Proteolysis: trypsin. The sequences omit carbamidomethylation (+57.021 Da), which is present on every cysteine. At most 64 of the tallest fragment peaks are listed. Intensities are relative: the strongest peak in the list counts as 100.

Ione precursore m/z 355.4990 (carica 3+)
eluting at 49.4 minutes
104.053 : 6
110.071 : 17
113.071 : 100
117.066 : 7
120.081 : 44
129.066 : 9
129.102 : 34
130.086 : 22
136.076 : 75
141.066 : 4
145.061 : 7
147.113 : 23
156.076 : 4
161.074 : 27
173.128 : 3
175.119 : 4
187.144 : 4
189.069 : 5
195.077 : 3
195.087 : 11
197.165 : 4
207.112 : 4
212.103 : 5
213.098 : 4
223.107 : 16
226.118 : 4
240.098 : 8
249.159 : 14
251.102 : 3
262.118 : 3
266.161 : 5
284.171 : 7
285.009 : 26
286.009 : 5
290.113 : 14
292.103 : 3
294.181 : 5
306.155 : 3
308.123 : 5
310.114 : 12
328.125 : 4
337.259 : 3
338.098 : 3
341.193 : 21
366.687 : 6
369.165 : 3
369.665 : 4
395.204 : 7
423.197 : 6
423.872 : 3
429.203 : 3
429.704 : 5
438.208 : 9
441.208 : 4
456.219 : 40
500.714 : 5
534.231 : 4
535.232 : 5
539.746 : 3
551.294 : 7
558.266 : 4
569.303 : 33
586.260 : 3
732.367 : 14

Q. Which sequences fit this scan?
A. GMGSYIDGHK, probability 99%

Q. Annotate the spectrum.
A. y1 (147.113); y2 (284.171); y3 (341.193); y4 (456.219); y5 (569.303); y6 (732.367); y6++ (366.687); b2 (189.069); y1-H2O (129.102); y1-NH3 (130.086); y2-H2O (266.161); y4-H2O (438.208); y5-H2O (551.294); y8-H2O++ (429.704); a2 (161.074); internal-GS-CO (117.066); internal-GS (145.061); internal-GH (195.087); internal-SY-CO (223.107); internal-SY (251.102); internal-GSY-H2O (290.113); internal-GSY (308.123); internal-DGH (310.114); internal-IDGH (423.197); imm. M (104.053); imm. H (110.071); imm. Y (136.076)

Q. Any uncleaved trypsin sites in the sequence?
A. No, none.

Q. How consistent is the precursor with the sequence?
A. Error in ppm: -0.5 (calculated m/z 355.4992).

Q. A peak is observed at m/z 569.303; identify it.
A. The signal at m/z 569.303 is annotated y5: the last 5 residues (IDGHK), charge 1+.

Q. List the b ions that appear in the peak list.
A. b2.